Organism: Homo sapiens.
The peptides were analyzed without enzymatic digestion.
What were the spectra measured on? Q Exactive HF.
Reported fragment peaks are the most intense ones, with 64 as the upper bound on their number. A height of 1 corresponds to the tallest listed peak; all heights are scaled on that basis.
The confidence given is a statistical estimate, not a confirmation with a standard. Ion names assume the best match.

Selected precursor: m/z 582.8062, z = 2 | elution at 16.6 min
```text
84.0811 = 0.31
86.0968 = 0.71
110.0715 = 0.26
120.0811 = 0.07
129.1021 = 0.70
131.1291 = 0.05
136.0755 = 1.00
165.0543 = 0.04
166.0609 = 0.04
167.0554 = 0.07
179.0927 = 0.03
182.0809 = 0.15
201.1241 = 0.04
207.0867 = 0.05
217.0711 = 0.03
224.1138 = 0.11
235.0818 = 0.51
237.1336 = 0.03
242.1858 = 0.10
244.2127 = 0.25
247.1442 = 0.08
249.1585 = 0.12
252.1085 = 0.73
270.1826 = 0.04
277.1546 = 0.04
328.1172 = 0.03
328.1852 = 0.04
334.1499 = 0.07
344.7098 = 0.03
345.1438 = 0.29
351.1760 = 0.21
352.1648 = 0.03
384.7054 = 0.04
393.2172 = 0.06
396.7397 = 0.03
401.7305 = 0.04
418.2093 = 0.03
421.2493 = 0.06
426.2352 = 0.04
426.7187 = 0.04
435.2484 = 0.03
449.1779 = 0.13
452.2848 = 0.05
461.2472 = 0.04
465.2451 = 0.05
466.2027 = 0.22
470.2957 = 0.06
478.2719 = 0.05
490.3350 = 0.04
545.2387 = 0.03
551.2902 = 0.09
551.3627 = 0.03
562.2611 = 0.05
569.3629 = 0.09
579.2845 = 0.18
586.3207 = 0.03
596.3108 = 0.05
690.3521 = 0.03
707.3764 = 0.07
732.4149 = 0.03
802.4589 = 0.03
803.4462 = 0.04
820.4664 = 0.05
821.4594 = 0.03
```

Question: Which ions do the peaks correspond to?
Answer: y1 (182.0809) | y2 (345.1438) | y4 (586.3207) | b2 (252.1085) | b3 (351.1760) | b4 (466.2027) | b5 (579.2845) | b6 (707.3764) | b7 (820.4664) | b2-17 (235.0818) | b3-17 (334.1499) | b4-17 (449.1779) | b5-17 (562.2611) | b6-17 (690.3521) | b7-18 (802.4589) | b7-17 (803.4462) | b7-18^2 (401.7305) | a2 (224.1138) | a5 (551.2902) | int(HV) (237.1336) | int(IK) (242.1858) | int(IY-28) (249.1585) | int(IY) (277.1546) | int(VDI) (328.1852) | int(HVDI) (465.2451) | int(DIKI) (470.2957) | imm K-17 (84.0811) | imm L/I (86.0968) | imm H (110.0715) | imm Y (136.0755)

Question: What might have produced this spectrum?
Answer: NHVDIKIYY - 0.99

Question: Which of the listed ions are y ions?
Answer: y1, y2 and y4.

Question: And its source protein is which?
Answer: Transmembrane 9 superfamily member 2 (TM9SF2, Q99805), residues 210 to 218.

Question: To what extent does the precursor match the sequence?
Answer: The theoretical m/z is 582.8060, which gives an error of +0.3 ppm.